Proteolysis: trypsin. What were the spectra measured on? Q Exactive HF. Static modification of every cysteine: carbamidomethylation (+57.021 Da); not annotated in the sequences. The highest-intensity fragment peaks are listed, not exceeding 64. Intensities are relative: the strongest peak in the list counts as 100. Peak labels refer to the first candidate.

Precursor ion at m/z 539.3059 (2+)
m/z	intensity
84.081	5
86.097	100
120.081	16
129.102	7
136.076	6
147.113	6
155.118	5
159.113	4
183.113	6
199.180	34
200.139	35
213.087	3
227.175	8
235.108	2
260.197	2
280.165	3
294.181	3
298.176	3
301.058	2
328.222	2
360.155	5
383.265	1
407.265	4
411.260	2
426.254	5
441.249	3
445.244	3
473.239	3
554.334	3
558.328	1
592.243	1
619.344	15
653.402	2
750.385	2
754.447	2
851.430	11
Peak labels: y1 at 147.113, y2 at 260.197, y3 at 407.265, y5 at 619.344, y6 at 750.385, y7 at 851.430, b2 at 227.175, b3 at 328.222, y1-18 at 129.102, b4-18 at 441.249, a2 at 199.180, int(PD) at 213.087, int(PDF) at 360.155, int(PDFL) at 473.239, immonium K-17 at 84.081, immonium L/I at 86.097, immonium F at 120.081
Matches:
#1 IITMPDFLK 0.99
Chemical formula: C51H84N10O13S
Error: +3.0 ppm
Intensity explained: 72%
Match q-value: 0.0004
Order taken from the database: P5-D6